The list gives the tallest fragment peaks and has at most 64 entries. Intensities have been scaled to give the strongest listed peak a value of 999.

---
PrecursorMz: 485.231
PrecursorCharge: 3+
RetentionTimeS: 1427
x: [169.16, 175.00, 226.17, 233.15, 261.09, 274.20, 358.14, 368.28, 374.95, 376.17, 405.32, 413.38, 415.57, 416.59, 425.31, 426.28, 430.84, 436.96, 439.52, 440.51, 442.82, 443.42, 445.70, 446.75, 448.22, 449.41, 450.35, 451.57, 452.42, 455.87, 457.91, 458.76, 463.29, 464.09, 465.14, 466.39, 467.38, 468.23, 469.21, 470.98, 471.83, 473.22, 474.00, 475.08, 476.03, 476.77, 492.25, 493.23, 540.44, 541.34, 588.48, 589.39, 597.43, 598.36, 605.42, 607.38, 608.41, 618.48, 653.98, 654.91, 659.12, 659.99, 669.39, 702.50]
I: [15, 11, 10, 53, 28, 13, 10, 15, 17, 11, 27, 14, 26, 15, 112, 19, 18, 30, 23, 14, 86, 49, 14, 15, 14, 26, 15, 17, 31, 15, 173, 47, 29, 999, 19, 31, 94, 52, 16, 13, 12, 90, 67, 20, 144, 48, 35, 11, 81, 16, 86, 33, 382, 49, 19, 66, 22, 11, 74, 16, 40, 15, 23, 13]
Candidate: M(+15.99)LNTENKDSMVR
Estimated probability: 99%
Modified residues: oxidation on M1
Chemical formula: C57H100N18O22S2
Theoretical neutral mass: 1452.6701 Da
Backbone bonds with an ion: 8 of 11
Measured neutral mass: 1452.671 Da
Order not fixed by the main ion series: N6-K7, M10-R12
Fragment annotation:
ion	m/z
a2	233.15
b2	261.09
y3	405.32
y7^2	425.31
b4	476.03
y4	492.25
y4 M+1	493.23
y9^2	540.44
y10-H2O^2	588.48
y10^2	597.43
y5	607.38
y5 M+1	608.41
y11^2	653.98

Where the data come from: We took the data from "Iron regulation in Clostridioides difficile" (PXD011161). organism=Clostridioides difficile 050-P50-2011. Experimental condition: material: cells (cytoplasmic proteome); genotype: wild type; treatment: low iron; dose: 0.2 µM iron; time: exponential growth phase; medium: Clostridium difficile minimal medium (CDMM). Protease for the digest: trypsin. Instrument and fragmentation method: LTQ Orbitrap Elite, CID. Fragment masses are of low resolution, good to about 0.5 m/z.